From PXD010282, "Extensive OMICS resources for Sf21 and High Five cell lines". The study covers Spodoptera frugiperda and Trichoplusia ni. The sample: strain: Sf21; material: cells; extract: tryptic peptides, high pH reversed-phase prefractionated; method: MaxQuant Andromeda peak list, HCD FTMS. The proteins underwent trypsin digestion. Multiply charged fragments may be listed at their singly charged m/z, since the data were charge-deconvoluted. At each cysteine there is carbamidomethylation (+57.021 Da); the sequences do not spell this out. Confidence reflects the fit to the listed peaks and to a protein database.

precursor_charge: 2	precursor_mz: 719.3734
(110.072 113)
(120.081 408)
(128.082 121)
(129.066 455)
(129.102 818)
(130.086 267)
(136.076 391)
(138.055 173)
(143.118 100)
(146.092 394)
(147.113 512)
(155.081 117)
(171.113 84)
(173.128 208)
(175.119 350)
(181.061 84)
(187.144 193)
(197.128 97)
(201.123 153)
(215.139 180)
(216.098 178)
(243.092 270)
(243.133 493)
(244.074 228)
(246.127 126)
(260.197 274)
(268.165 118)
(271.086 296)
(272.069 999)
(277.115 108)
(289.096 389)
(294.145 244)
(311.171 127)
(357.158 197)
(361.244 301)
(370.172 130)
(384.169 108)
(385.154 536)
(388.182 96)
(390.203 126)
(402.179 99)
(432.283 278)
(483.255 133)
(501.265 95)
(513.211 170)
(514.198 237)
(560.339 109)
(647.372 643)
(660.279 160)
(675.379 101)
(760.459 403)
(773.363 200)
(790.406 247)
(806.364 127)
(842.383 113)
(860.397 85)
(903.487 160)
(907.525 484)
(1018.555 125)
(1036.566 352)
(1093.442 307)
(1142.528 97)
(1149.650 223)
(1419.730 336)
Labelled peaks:
- 147.113: y_1
- 260.197: y_2
- 361.244: y_3
- 432.283: y_4
- 560.339: y_5
- 647.372: y_6
- 760.459: y_7
- 907.525: y_8
- 1036.566: y_9
- 1149.650: y_10
- 289.096: b_2
- 402.179: b_3
- 129.102: y_1-H2O
- 130.086: y_1-NH3
- 1018.555: y_9-H2O
- 271.086: b_2-H2O
- 272.069: b_2-NH3
- 384.169: b_3-H2O
- 385.154: b_3-NH3
- 513.211: b_4-H2O
- 514.198: b_4-NH3
- 660.279: b_5-H2O
- 773.363: b_6-H2O
- 860.397: b_7-H2O
- 173.128: int LS-CO
- 187.144: int TL-CO
- 197.128: int TL-H2O
- 201.123: int LS
- 215.139: int TL
- 216.098: int SQ
- 243.133: int LE
- 388.182: int SQAT
- 390.203: int LEF
- 120.081: Imm-F
Possible identities:
* QCLEFLSQATLK (confidence 99%)
Modifications: only the fixed ones
Monoisotopic mass: 1436.7334 Da
Precursor mass error: -0.8 ppm
Explained intensity: 64%
Measured neutral mass: 1436.732 Da